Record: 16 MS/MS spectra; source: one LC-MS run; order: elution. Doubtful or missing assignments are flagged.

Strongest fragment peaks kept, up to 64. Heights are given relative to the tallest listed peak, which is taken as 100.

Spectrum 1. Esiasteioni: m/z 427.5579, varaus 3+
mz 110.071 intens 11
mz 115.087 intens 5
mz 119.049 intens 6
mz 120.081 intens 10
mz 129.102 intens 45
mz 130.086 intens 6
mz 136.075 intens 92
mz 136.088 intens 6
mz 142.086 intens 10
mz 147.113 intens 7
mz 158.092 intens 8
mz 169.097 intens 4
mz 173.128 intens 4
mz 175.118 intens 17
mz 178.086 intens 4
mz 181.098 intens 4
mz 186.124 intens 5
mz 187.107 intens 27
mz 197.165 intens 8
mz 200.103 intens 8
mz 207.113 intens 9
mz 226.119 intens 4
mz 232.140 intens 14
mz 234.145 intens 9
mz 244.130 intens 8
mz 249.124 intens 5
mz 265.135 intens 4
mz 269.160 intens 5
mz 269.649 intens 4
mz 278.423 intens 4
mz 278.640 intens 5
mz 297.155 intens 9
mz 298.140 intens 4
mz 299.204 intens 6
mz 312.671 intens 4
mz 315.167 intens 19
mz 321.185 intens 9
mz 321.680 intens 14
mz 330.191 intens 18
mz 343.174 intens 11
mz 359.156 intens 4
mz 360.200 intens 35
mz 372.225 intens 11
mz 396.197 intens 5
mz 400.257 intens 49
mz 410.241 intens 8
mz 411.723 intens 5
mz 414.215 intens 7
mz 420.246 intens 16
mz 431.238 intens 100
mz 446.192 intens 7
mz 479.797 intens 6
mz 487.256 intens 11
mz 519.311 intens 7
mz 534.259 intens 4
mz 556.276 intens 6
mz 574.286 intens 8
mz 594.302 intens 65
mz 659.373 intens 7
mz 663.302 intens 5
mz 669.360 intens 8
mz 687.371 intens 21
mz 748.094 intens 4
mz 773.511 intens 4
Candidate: KGK(cm)DSLYAQGR (prob. 0.55); K(cm)GKDSLYAQGR (prob. 0.20); something unlisted (prob. 0.25)
These differ only in where the modification sits.
Marked peaks under the best match:
431.238 y(4)
136.075 Imm-Y
594.302 y(5)
360.200 y(3)
687.371 b(6)
175.118 y(1)
232.140 y(2)
343.174 y(3)-NH3
372.225 b(3)
487.256 b(4)
244.130 b(4) 2+
669.360 b(6)-H2O
158.092 y(1)-NH3
574.286 b(5)
200.103 int AQ
659.373 a(6)
414.215 y(4)-NH3
446.192 int GK(cm)DS
556.276 b(5)-H2O
186.124 b(2)
278.640 b(5)-H2O 2+
359.156 int GK(cm)D
169.097 b(2)-NH3

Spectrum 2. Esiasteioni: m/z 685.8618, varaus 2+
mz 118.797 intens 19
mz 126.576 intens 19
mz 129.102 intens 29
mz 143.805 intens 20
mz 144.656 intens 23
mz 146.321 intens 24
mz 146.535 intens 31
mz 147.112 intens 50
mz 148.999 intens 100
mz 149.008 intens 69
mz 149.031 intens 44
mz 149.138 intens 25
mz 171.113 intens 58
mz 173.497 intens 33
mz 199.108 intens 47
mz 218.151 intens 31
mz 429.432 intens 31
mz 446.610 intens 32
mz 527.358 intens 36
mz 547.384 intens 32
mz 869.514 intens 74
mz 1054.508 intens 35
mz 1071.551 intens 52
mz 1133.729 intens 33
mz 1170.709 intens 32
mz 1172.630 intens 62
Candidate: TPTS(fo)SPASSPLVAK (prob. 0.40); TPTSS(fo)PASSPLVAK (prob. 0.40); TPT(fo)SSPASSPLVAK (prob. 0.10)
These differ only in where the modification sits.
Marked peaks under the best match:
869.514 y(9)
1172.630 y(12)
171.113 a(2)
1071.551 y(11)
147.112 y(1)
199.108 b(2)
527.358 y(5)
1054.508 b(11)
218.151 y(2)
129.102 y(1)-H2O

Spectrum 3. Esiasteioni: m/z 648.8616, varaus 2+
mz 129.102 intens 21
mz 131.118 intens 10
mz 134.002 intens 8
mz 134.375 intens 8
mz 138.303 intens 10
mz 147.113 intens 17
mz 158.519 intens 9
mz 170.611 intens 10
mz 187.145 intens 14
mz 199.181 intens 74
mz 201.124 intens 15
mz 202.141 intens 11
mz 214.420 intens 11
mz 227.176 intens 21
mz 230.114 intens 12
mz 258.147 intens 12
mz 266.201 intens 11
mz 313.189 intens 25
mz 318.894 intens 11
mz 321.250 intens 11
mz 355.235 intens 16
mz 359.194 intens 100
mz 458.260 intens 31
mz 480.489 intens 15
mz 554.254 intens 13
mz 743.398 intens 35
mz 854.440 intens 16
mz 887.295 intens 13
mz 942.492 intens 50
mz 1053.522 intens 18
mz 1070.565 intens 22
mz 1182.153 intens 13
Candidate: LLQAQGVEVPS(fo)K (prob. 0.90)
Marked peaks:
359.194 y(3)
199.181 a(2)
942.492 y(9)
743.398 y(7)
458.260 y(4)
313.189 int LQA
129.102 y(1)-H2O
227.176 b(2)
1053.522 y(10)-NH3
147.113 y(1)
355.235 b(3)

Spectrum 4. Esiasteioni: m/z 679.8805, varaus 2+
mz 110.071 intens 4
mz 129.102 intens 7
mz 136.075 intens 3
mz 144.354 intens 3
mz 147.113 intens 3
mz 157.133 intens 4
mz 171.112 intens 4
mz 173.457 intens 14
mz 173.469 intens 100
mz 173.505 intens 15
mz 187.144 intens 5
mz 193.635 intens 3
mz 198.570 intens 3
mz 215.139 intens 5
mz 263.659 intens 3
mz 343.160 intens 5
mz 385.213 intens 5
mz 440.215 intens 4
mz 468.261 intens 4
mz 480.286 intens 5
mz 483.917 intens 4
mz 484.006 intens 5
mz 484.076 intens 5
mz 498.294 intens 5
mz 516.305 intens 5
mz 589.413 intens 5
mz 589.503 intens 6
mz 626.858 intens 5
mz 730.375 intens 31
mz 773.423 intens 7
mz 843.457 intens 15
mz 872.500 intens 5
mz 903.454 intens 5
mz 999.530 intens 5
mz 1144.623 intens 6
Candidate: ITTSLLPINN(deam)GSK (prob. 0.70); ITTSLLPIN(deam)NGSK (prob. 0.10); something unlisted (prob. 0.20)
These differ only in where the modification sits.
Marked peaks under the best match:
730.375 y(7)
843.457 y(8)
129.102 y(1)-H2O
1144.623 y(11)
498.294 b(5)-H2O
343.160 int INN(deam)
215.139 b(2)
516.305 b(5)
385.213 b(4)-H2O
187.144 a(2)
440.215 int PINN(deam)
147.113 y(1)

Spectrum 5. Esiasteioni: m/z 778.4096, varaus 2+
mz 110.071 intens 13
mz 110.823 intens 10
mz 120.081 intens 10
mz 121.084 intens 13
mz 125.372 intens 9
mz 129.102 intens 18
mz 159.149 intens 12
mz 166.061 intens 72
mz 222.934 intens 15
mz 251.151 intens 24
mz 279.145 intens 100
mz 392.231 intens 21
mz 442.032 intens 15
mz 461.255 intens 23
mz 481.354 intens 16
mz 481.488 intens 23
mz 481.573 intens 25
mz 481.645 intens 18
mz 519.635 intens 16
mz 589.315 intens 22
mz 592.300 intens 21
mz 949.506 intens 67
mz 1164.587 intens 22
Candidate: (fo)-HLLSQPLFTESQK (prob. 0.40); something unlisted (prob. 0.60)
Marked peaks:
279.145 b(2)
166.061 b(1)
949.506 y(8)
251.151 a(2)
461.255 b(4)-H2O
1164.587 y(10)
589.315 b(5)-H2O
392.231 b(3)
592.300 y(5)
129.102 y(1)-H2O
110.071 Imm-H
120.081 Imm-F

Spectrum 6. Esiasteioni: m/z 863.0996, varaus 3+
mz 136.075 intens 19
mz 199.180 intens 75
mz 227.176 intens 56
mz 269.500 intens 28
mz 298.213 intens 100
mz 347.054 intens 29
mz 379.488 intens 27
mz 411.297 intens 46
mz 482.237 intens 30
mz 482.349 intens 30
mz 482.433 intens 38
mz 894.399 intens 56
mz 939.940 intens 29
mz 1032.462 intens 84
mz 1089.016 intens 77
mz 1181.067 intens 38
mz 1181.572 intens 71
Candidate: LIALLANGEFHSGEQLGETLGM(ox)S(fo)R (prob. 0.25); LIALLANGEFHSGEQLGET(fo)LGM(ox)SR (prob. 0.10); something unlisted (prob. 0.65)
These differ only in where the modification sits.
Marked peaks under the best match:
298.213 b(3)
1032.462 y(19) 2+
1089.016 y(20) 2+
199.180 a(2)
1181.572 y(22) 2+ 13C
227.176 b(2)
894.399 y(8)
411.297 b(4)
1181.067 y(22) 2+

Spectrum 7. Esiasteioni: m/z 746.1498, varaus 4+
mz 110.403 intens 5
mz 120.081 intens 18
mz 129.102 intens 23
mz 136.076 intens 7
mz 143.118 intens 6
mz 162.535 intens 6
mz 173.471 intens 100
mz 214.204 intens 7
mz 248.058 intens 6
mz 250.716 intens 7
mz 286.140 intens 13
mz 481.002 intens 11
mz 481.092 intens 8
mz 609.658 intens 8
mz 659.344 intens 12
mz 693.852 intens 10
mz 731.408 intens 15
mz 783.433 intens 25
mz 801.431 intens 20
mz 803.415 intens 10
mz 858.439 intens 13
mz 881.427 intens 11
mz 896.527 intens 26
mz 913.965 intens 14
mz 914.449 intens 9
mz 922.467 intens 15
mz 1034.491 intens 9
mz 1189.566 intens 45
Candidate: no reliable match

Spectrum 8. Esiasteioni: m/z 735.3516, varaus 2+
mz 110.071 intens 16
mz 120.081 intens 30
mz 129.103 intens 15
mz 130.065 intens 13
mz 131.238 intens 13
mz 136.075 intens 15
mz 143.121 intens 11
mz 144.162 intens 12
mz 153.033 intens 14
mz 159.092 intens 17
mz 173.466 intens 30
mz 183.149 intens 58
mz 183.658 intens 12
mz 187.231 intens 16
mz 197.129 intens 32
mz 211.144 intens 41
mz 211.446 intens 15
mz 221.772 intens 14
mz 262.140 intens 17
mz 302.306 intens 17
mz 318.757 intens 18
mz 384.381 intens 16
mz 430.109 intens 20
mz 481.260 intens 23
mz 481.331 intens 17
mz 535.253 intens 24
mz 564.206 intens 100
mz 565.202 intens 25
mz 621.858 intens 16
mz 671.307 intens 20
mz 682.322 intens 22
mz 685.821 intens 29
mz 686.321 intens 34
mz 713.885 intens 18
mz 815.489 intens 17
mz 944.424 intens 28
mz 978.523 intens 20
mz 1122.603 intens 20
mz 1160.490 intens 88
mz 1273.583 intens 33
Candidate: VPLSEFDFSWS(fo)K (prob. 0.85); something unlisted (prob. 0.15)
Marked peaks:
1160.490 y(9)
686.321 y(11) 2+ 13C
1273.583 y(10)
197.129 b(2)
120.081 Imm-F
685.821 y(11) 2+
944.424 y(7)
535.253 y(4)
682.322 y(5)
262.140 y(2)
159.092 Imm-W
129.103 y(1)-H2O

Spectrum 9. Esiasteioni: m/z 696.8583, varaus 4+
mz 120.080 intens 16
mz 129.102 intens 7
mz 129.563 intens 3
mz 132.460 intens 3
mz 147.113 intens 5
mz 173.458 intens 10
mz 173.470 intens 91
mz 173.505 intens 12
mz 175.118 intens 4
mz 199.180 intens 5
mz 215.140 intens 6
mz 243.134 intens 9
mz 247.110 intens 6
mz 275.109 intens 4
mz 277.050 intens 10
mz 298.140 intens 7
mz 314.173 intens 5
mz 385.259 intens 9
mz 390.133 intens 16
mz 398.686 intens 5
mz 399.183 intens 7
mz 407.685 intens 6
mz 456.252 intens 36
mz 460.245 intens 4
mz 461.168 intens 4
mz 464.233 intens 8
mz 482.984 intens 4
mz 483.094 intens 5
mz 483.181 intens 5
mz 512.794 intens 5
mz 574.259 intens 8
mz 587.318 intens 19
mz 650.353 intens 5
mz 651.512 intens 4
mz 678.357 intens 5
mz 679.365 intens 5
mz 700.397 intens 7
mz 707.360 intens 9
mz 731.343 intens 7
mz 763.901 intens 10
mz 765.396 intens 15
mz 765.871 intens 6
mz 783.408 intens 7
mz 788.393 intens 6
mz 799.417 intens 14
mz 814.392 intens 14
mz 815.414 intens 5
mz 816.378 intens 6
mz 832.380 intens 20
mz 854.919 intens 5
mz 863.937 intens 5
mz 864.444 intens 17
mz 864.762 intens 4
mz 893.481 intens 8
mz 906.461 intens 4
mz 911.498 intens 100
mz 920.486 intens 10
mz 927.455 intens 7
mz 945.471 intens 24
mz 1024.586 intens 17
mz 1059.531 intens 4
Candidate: KDGNASGTTLLEALDC(cm)ILPPTRPTDK (prob. 0.90)
Marked peaks:
911.498 y(8)
456.252 y(8) 2+
945.471 b(10)
832.380 b(9)
1024.586 y(9)
390.133 int LDC(cm)
799.417 y(14) 2+
277.050 int DC(cm)
763.901 y(13) 2+
920.486 y(16) 2+
707.360 y(12) 2+
243.134 int LE
893.481 y(8)-H2O
464.233 b(10)-H2O 2+
129.102 y(1)-H2O
927.455 b(10)-H2O
731.343 b(8)
247.110 int C(cm)I-CO
407.685 b(9)-H2O 2+
215.140 int TL
863.937 y(15) 2+
314.173 int LEA
512.794 y(9) 2+
147.113 y(1)
275.109 int C(cm)I
460.245 y(4)
461.168 int ALDC(cm)

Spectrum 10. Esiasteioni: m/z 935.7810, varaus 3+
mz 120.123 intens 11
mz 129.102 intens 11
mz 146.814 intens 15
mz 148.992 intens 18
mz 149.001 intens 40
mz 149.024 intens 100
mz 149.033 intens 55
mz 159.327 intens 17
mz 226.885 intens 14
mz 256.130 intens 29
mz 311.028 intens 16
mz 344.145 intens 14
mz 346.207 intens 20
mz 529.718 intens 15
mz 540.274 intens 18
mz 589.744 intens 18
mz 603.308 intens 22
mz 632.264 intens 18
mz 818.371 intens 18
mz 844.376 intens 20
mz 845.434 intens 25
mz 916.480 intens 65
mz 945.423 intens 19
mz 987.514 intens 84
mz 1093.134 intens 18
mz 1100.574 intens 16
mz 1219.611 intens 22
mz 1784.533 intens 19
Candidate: NK(cm)SEDSTKDDIDLDALAAEIEGAGAAK (prob. 0.20); NKSEDSTK(cm)DDIDLDALAAEIEGAGAAK (prob. 0.15); something unlisted (prob. 0.65)
These differ only in where the modification sits.
Marked peaks under the best match:
987.514 y(11)
916.480 y(10)
845.434 y(9)
603.308 y(7)
844.376 b(15)-H2O 2+
346.207 y(4)
945.423 b(17) 2+
589.744 b(10) 2+
632.264 b(5)
1100.574 y(12)
344.145 int DDI
129.102 y(1)-H2O

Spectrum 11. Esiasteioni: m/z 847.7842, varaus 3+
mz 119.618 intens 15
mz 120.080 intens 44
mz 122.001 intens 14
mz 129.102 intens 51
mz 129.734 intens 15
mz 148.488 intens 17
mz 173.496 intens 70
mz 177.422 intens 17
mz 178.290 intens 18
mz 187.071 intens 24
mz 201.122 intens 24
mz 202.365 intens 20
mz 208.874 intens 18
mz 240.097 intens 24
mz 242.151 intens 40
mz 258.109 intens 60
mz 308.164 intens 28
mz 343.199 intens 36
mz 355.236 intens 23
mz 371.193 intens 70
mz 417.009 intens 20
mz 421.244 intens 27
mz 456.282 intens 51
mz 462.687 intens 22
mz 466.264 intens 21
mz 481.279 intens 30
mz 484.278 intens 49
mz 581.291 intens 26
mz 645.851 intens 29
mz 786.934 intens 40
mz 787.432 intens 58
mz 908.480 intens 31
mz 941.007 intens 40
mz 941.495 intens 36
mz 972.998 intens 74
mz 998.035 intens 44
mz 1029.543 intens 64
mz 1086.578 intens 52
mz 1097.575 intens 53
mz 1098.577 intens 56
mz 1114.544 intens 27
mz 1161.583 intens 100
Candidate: Q(deam)GALLLEQDGIIKPWM(ox)GGEISLR (prob. 0.85); Q(deam)GALLLEQDGIIKPW(ox)MGGEISLR (prob. 0.05)
These differ only in where the modification sits.
Marked peaks under the best match:
1161.583 y(10)
972.998 y(17) 2+
371.193 b(4)
1029.543 y(18) 2+
258.109 b(3)
787.432 y(14) 2+ 13C
1098.577 y(10)-CH4SO 13C
1097.575 y(10)-CH4SO
456.282 a(5)
484.278 b(5)
242.151 int GAL
786.934 y(14) 2+
343.199 a(4)
908.480 y(16) 2+
581.291 y(10) 2+
187.071 b(2)
240.097 b(3)-H2O
355.236 int GALL
466.264 b(5)-H2O

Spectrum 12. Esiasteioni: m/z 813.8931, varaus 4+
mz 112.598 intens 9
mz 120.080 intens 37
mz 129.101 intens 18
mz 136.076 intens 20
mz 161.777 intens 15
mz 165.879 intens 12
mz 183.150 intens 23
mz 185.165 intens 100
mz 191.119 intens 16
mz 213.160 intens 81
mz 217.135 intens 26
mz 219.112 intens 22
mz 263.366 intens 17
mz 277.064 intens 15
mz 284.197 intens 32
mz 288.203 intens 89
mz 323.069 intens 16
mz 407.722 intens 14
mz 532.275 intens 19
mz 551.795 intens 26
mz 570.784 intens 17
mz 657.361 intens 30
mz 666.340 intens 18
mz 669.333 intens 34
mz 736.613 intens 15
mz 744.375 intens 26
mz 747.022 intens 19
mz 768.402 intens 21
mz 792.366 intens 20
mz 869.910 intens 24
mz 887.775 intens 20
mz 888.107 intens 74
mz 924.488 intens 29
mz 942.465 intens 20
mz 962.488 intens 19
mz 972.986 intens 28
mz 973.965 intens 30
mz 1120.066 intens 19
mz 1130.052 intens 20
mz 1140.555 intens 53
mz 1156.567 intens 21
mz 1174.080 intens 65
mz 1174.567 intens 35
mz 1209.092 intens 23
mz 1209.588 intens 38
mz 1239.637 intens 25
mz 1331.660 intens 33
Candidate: LVAFC(cm)PFASSQVALENANAVSEGVVHEDLR + a sodium ion in place of a proton (+21.982 Da) (site open) (prob. 0.40); something unlisted (prob. 0.60)
Marked peaks:
185.165 a(2)
288.203 y(2)
213.160 b(2)
1140.555 y(10)
1209.588 y(23) 2+ 13C
120.080 Imm-F
669.333 y(5)
284.197 b(3)
924.488 y(8)
972.986 y(18) 2+
1239.637 y(11)
1209.092 y(23) 2+
219.112 int AF
768.402 y(6)
887.775 y(25) 3+
1130.052 y(21) 2+
532.275 y(4)
570.784 y(10) 2+
191.119 int AF-CO

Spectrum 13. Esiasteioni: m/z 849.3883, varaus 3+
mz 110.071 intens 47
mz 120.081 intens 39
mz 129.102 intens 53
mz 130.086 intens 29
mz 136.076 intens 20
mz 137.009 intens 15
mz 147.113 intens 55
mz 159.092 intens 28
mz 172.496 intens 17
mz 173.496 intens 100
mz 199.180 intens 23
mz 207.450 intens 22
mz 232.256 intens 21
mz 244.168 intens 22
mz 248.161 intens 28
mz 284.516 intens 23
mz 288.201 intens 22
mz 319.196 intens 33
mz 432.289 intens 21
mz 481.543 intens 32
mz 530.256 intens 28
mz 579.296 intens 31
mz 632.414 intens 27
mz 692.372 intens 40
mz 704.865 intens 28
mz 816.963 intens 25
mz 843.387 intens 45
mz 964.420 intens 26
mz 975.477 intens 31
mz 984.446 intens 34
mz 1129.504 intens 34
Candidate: EAGLAHLC(cm)EFIEDC(cm)EHTVLATK selected as M+1 (prob. 0.90)
Marked peaks:
147.113 y(1)
129.102 y(1)-H2O
110.071 Imm-H
843.387 p-NH3 3+
692.372 b(7)
120.081 Imm-F
1129.504 b(10)
319.196 y(3)
579.296 b(6)
130.086 y(1)-NH3
248.161 y(2)
530.256 y(9) 2+
964.420 b(9)-H2O
432.289 y(4)

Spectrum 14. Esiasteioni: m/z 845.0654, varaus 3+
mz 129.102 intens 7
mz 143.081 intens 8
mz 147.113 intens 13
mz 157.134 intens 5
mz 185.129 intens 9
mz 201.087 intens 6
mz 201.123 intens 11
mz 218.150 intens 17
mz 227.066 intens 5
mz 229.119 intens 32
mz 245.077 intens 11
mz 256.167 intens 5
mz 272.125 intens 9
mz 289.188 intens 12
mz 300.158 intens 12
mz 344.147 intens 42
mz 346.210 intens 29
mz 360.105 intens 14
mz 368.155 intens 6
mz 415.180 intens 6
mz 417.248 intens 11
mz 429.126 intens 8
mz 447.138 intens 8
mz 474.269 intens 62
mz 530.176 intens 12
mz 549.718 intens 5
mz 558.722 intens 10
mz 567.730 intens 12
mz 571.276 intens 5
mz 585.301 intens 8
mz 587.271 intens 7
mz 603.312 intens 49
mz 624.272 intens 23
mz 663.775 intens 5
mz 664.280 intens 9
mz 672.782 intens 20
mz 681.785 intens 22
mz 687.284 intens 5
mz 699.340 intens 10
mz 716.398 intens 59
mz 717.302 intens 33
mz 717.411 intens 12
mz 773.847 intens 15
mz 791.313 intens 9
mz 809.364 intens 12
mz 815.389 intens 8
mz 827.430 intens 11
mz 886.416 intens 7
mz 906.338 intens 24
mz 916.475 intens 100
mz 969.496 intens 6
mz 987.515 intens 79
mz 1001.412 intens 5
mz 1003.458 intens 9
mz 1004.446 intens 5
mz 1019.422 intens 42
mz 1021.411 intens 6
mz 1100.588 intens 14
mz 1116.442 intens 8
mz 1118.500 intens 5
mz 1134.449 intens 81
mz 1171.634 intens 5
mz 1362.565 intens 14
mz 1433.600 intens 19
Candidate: (fo)-SEDSTKDDIDLDALAAEIEGAGAAK (prob. 0.60); S(fo)EDSTKDDIDLDALAAEIEGAGAAK (prob. 0.25); something unlisted (prob. 0.15)
These differ only in where the modification sits.
Marked peaks under the best match:
916.475 y(10)
1134.449 b(10)
987.515 y(11)
474.269 y(6)
716.398 y(8)
603.312 y(7)
1019.422 b(9)
344.147 int DDI
717.302 b(13) 2+
229.119 int DI
346.210 y(4)
906.338 b(8)
624.272 b(11) 2+
681.785 b(12) 2+
672.782 b(12)-H2O 2+
1433.600 b(13)
218.150 y(2)
773.847 b(14) 2+
360.105 b(3)
1362.565 b(12)
147.113 y(1)
289.188 y(3)
567.730 b(10) 2+
530.176 b(5)-H2O
300.158 int LDA
809.364 b(15) 2+
417.248 y(5)
245.077 b(2)
827.430 y(9)-H2O
201.123 y(2)-NH3
558.722 b(10)-H2O 2+
185.129 int AL
272.125 int AAE
791.313 b(7)
585.301 y(7)-H2O
1116.442 b(10)-H2O
429.126 b(4)-H2O
447.138 b(4)
143.081 int AA
129.102 y(1)-H2O
201.087 int AE
969.496 y(11)-H2O
1171.634 y(13)
256.167 int ALA
1001.412 b(9)-H2O
227.066 b(2)-H2O
157.134 int AL-CO

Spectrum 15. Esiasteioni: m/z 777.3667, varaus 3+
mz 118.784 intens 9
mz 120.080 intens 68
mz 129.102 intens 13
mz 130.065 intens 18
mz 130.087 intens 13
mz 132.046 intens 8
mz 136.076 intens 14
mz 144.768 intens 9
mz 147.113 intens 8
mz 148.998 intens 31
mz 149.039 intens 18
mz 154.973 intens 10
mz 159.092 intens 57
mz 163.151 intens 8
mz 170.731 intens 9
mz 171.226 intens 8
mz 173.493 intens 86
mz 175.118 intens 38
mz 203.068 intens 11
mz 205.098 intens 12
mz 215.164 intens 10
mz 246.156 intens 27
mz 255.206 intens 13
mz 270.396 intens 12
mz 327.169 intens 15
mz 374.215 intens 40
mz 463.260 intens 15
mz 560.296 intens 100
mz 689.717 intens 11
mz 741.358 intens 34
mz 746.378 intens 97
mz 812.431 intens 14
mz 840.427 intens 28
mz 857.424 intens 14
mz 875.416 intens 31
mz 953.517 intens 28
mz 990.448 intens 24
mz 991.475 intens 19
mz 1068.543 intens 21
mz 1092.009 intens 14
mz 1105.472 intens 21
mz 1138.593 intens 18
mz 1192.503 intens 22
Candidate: (ac)-YGDILHVINASDDEWWQAR (prob. 0.75); something unlisted (prob. 0.25)
Marked peaks:
560.296 y(4)
746.378 y(5)
159.092 Imm-W
374.215 y(3)
175.118 y(1)
741.358 b(6)
875.416 y(6)
840.427 b(7)
953.517 b(8)
246.156 y(2)
990.448 y(7)
1192.503 y(9)
1105.472 y(8)
1138.593 b(10)
812.431 a(7)
136.076 Imm-Y
203.068 int SD

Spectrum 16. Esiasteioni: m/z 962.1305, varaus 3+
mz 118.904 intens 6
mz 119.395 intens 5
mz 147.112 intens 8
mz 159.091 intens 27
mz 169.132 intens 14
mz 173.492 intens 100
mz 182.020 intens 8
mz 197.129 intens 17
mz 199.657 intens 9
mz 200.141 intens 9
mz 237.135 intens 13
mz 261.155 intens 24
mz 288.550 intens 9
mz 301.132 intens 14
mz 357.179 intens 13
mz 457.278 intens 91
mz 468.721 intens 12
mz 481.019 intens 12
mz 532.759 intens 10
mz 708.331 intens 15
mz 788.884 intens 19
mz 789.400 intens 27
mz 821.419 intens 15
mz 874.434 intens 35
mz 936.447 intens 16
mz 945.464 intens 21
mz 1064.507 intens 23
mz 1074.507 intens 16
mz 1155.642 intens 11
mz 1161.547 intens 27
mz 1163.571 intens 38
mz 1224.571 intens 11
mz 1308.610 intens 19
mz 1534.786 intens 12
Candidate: VHNES(fo)ILDQVWNIFSEASNSEPVNK (prob. 0.65); (fo)-VHNESILDQVWNIFSEASNSEPVNK (prob. 0.20); something unlisted (prob. 0.15)
These differ only in where the modification sits.
Marked peaks under the best match:
457.278 y(4)
1163.571 b(10)
874.434 y(8)
1161.547 y(11)
159.091 Imm-W
261.155 y(2)
1064.507 b(9)
945.464 y(9)
788.884 b(13) 2+
1308.610 y(12)
197.129 int PV
1074.507 y(10)
936.447 b(8)
821.419 b(7)
708.331 b(6)
301.132 int WN
169.132 int PV-CO
237.135 b(2)
357.179 int LDQ
468.721 b(8) 2+
532.759 b(9) 2+
147.112 y(1)

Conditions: Origin (species): Homo sapiens. Recorded for this sample: material: immortalized podocytes, streptavidin pulldown. enzyme=trypsin. The instrument in this experiment was Orbitrap Fusion.